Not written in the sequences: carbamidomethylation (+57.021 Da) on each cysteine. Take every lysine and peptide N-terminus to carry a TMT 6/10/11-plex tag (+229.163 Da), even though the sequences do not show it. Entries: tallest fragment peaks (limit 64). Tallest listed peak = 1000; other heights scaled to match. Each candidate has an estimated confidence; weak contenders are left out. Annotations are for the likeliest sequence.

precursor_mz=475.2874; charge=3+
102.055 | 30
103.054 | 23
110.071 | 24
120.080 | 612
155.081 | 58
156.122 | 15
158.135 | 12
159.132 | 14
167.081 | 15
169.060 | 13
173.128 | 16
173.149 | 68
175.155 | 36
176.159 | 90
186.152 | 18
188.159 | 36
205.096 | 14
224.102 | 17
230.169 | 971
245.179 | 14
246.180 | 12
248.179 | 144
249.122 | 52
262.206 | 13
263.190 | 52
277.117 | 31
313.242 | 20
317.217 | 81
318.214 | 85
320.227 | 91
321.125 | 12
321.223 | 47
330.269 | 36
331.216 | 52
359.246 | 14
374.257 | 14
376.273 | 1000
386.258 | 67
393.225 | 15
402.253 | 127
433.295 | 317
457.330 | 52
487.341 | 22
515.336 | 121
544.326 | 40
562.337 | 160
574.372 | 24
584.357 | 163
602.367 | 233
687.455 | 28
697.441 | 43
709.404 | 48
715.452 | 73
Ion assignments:
  376.273 y1 +K
  433.295 y2 +G
  562.337 y3 +E
  709.404 y4 +F
  331.216 b1 +T
  402.253 b2 +A
  515.336 b3 +I
  602.367 b4 +S
  715.452 b5 +L
  359.246 y1-NH3
  544.326 y3-H2O
  584.357 b4-H2O
  697.441 b5-H2O
  374.257 a2
  487.341 a3
  574.372 a4
  687.455 a5
  249.122 internal FE-CO
  277.117 internal FE
  102.055 Imm-E
  120.080 Imm-F
  230.169 tag ion
Proposed peptides:
* TAISLFEGK 99%
Theoretical neutral mass: 1422.8488 Da; Precursor error: -5.9 ppm; Bonds covered: 8 of 8; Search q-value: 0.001; Protein match: Actin-related protein 8 (Actr8, Q8R2S9); Organism: Mus musculus; Observed mass: 1422.840 Da

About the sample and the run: Species: Mus musculus. Recorded for this sample: material: CD4+ T cell blasts; extract: streptavidin affinity purification; mixed: p110δ-AviTag vs control pull-down, unstimulated vs TCR-stimulated. Proteins were subjected to digestion with trypsin. Fragmentation was carried out by HCD, with Q Exactive Plus as the instrument.